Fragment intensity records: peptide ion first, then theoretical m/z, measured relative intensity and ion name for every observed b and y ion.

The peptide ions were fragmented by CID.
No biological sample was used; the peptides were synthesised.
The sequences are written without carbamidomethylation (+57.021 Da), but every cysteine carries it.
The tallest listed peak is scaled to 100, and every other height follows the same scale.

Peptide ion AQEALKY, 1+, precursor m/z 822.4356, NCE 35
310.176:24.0 [y2]
329.146:22.0 [b3]
400.183:37.0 [b4]
423.260:15.0 [y3]
494.297:16.0 [y4]
513.267:100.0 [b5]
623.340:32.0 [y5]
641.362:32.0 [b6]
751.398:2.0 [y6]

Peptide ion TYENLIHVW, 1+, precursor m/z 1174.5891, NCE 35
441.224:9.0 [y3]
554.309:3.0 [y4]
621.288:3.0 [b5]
734.372:4.0 [b6]
781.436:3.0 [y6]
871.431:37.0 [b7]
910.478:2.0 [y7]
970.499:100.0 [b8]

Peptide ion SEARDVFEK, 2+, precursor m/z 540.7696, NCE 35
217.082:2.0 [b2]
222.614:2.0 [b4++]
276.155:6.0 [y2]
423.224:8.0 [y3]
432.732:100.0 [y7++]
444.220:3.0 [b4]
467.717:1.0 [b8++]
497.254:4.0 [y8++]
522.292:31.0 [y4]
559.247:29.0 [b5]
637.319:3.0 [y5]
658.315:10.0 [b6]
805.384:26.0 [b7]
864.457:3.0 [y7]
934.427:34.0 [b8]

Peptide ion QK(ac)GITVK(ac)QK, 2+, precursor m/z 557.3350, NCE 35
275.171:3.0 [y2]
285.666:1.0 [b5++]
299.171:13.0 [b2]
356.193:6.0 [b3]
445.277:17.0 [y3]
469.277:15.0 [b4]
484.282:6.0 [b8++]
493.306:3.0 [y8++]
544.345:12.0 [y4]
570.325:2.0 [b5]
645.393:47.0 [y5]
669.393:8.0 [b6]
758.477:19.0 [y6]
815.499:100.0 [y7]
839.499:4.0 [b7]
967.557:8.0 [b8]
985.604:4.0 [y8]